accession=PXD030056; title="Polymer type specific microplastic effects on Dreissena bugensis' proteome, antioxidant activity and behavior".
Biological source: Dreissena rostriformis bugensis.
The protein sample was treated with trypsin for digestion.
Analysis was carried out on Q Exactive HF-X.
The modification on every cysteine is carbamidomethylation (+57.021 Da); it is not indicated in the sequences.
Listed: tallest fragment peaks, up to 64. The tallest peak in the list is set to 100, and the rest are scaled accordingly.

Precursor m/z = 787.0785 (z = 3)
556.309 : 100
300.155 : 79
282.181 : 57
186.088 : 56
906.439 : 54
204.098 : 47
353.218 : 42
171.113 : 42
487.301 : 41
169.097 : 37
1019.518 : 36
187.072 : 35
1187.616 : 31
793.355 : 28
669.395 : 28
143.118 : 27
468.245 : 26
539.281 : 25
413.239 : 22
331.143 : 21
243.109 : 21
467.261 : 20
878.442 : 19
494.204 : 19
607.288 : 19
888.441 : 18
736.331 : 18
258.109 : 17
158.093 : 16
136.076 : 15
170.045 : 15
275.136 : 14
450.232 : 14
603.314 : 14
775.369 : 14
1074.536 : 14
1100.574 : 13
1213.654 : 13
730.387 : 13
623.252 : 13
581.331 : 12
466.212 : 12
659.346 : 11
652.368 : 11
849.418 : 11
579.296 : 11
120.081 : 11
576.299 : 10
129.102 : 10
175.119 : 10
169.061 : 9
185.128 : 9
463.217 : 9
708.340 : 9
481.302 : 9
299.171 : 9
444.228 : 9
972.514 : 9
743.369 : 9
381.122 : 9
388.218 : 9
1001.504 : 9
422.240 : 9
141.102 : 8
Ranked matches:
#1 NAGVQYVLDSVIQELAGDPSKR: fairly confident
PTMs: none
Elemental formula: C102H167N29O35
Theoretical neutral mass: 2358.2179 Da
Intensity explained: 19%
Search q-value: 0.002
Precursor neutral mass: 2358.214 Da
Stretches of unproven order: N1-A2, V4-V11, G17-D18, P19-K21
Peaks accounted for: y(1) at 175.119, y(4) at 487.301, y(6) at 659.346, y(7) at 730.387, y(8)^2 at 422.240, y(9) at 972.514, y(10) at 1100.574, y(11) at 1213.654, b(2) at 186.088, b(3) at 243.109, y(8)-18^2 at 413.239, b(2)-17 at 169.061, a(2) at 158.093, imm(Y) at 136.076